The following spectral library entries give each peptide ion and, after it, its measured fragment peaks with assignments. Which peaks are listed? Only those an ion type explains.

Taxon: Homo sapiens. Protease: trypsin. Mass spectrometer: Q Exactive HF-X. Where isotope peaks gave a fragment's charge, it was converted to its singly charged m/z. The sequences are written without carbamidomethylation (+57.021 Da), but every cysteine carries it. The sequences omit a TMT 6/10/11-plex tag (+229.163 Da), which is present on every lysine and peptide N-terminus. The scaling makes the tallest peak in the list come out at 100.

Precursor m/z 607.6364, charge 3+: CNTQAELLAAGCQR
101.071;12.7 [imm Q],
102.055;18.6 [imm E],
112.087;8.2 [imm R-NH3],
115.086;6.1 [int(AA-CO)],
133.043;8.2 [imm C(cam)],
143.082;7.0 [int(AA)],
158.092;14.4 [y1-NH3],
175.119;58.5 [y1],
201.087;12.2 [int(AE)],
230.170;100.0 [whole tag],
286.151;9.7 [y2-NH3],
390.200;8.9 [b1],
504.244;14.7 [b2],
520.230;41.7 [y4],
587.281;24.0 [b3-H2O],
591.266;51.6 [y5],
605.292;46.3 [b3],
662.304;76.4 [y6],
715.341;18.6 [b4-H2O],
733.351;47.8 [b4],
775.388;40.7 [y7],
804.386;56.6 [b5],
888.473;11.0 [y8],
905.435;9.7 [a6],
933.430;90.9 [b6],
1046.514;18.5 [b7]
ID confidence: 99%

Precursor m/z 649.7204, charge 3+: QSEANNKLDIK
230.170;29.8 [whole tag],
330.234;3.1 [a1],
358.229;5.4 [b1],
376.276;9.3 [y1],
445.261;1.8 [b2],
489.360;14.1 [y2],
574.303;3.5 [b3],
604.387;4.0 [y3],
645.341;1.4 [b4],
717.471;3.2 [y4],
759.384;1.4 [b5],
873.425;1.2 [b6],
1202.691;2.8 [a7],
1230.685;4.4 [b7],
1343.767;2.6 [b8],
1373.854;3.9 [y8],
1458.796;19.3 [b9],
1502.896;1.2 [y9],
1589.924;7.6 [y10],
1947.149;100.0 [prec]
ID confidence: 99%

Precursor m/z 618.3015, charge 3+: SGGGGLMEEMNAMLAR
102.055;19.0 [imm E],
104.053;51.2 [imm M],
158.092;6.5 [y1-NH3],
175.119;27.0 [y1],
185.129;2.5 [int(LA)],
186.087;3.7 [int(NA)],
229.130;6.6 [y2-NH3],
230.170;20.6 [whole tag],
231.098;3.7 [int(EE-CO)],
233.095;7.2 [int(ME-CO)],
241.082;6.1 [int(EE-H2O)],
243.080;2.7 [int(ME-H2O)],
246.091;5.1 [int(MN)],
246.156;10.4 [y2],
259.093;10.8 [int(EE)],
261.091;13.5 [int(ME)],
316.169;2.4 [int(AML)],
317.128;11.6 [int(MNA)],
317.203;3.0 [b1],
342.214;5.1 [y3-NH3],
359.240;14.2 [y3],
372.122;2.7 [int(MEE-H2O)],
390.133;3.6 [int(MEE)],
431.245;2.7 [b3],
488.267;9.4 [b4],
490.280;17.8 [y4],
517.294;11.5 [a5],
545.288;79.4 [b5],
561.317;17.1 [y5],
630.378;49.3 [a6],
658.335;3.9 [y6-NH3],
658.372;100.0 [b6],
675.360;30.2 [y6],
761.418;5.5 [a7],
789.414;28.2 [b7],
806.401;28.4 [y7],
890.461;3.8 [a8],
918.459;14.3 [b8],
935.443;20.5 [y8],
1019.503;3.8 [a9],
1047.497;11.2 [b9],
1064.486;15.6 [y9]
ID confidence: 99%